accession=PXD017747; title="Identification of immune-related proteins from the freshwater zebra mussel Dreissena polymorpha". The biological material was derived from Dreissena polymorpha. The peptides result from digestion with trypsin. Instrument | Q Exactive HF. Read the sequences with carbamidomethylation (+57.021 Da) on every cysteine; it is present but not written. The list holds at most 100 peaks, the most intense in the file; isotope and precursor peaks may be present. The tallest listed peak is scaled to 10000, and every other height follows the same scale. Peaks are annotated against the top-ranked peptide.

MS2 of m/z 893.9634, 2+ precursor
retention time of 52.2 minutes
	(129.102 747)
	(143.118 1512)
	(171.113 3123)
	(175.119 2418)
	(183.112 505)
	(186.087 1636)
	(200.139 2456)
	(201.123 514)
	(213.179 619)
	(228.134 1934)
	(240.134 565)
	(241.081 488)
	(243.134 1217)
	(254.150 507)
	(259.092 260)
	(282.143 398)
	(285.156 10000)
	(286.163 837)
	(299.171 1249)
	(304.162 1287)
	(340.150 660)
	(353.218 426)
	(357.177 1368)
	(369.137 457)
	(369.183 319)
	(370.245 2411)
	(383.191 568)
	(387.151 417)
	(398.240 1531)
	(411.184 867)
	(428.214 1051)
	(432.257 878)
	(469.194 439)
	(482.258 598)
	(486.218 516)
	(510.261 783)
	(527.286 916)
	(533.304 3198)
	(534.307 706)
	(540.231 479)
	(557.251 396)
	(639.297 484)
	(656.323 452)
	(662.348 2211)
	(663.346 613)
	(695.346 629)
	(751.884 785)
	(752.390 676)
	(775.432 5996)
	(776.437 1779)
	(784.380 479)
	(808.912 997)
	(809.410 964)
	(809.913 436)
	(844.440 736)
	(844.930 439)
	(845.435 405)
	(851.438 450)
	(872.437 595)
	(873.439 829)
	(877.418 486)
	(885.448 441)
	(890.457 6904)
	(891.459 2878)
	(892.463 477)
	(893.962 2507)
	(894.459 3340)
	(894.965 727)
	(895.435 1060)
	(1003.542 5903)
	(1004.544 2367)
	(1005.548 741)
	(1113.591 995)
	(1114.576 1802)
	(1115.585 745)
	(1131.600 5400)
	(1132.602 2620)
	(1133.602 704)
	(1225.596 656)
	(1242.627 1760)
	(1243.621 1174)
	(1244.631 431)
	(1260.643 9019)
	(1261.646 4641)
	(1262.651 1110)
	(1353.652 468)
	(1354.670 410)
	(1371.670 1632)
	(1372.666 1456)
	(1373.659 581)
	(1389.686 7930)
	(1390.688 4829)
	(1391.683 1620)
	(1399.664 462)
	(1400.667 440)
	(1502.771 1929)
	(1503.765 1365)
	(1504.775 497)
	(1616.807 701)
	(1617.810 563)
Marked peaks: y1+ = 175.119 | y2+ = 304.162 | y3+ = 432.257 | y4+ = 533.304 | y5+ = 662.348 | y6+ = 775.432 | y7+ = 890.457 | y8+ = 1003.542 | y9+ = 1131.600 | y10+ = 1260.643 | y11+ = 1389.686 | y11++ = 695.346 | y12+ = 1502.771 | y12++ = 751.884 | y13+ = 1616.807 | y13++ = 808.912 | b2+ = 171.113 | b3+ = 285.156 | b4+ = 398.240 | b5+ = 527.286 | b6+ = 656.323 | b7+ = 784.380 | y7-NH3+ = 873.439 | y9-H2O+ = 1113.591 | y9-NH3+ = 1114.576 | y10-H2O+ = 1242.627 | y11-H2O+ = 1371.670 | b5-NH3+ = 510.261 | b6-NH3+ = 639.297 | a2+ = 143.118 | a4+ = 370.245 | precursor-NH3++ = 885.448 | precursor++ = 893.962 | internal AN = 186.087 | internal NL-CO = 200.139 | internal NL = 228.134 | internal EE-H2O = 241.081 | internal LE = 243.134 | internal EE = 259.092 | internal ANL = 299.171 | internal NLE = 357.177 | internal EEQ = 387.151 | internal ANLE = 428.214 | internal NLEE = 486.218 | y4+ iso1 = 534.307 | y5+ iso1 = 663.346 | y12++ iso1 = 752.390 | y6+ iso1 = 776.437 | y13++ iso1 = 809.410 | y13++ iso2 = 809.913 | y7+ iso1 = 891.459 | y7+ iso2 = 892.463 | precursor++ iso1 = 894.459 | precursor++ iso2 = 894.965 | y8+ iso1 = 1004.544 | y8+ iso2 = 1005.548 | y9-NH3+ iso1 = 1115.585 | y9+ iso1 = 1132.602 | y9+ iso2 = 1133.602 | y10-H2O+ iso1 = 1243.621 | y10-H2O+ iso2 = 1244.631 | y10+ iso1 = 1261.646 | y10+ iso2 = 1262.651 | y11-H2O+ iso1 = 1372.666 | y11-H2O+ iso2 = 1373.659 | y11+ iso1 = 1390.688 | y11+ iso2 = 1391.683 | y12+ iso1 = 1503.765 | y12+ iso2 = 1504.775 | y13+ iso1 = 1617.810
Sequence: VANLEEQLDLETKER
Certainty: 0.99
Other possibilities: -
Molecular formula: C75H127N21O29 | Calculated monoisotopic mass: 1785.9109 Da | Matched intensity: 89% | Backbone bonds with an ion: 13 of 14 | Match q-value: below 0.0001 | Protein: Myosin motor domain-containing protein (DPMN_026642, A0A9D4RDQ0) | Residues: 1716-1730 | Protein's organism: Dreissena polymorpha | Residues whose order the peaks leave open: V1-A2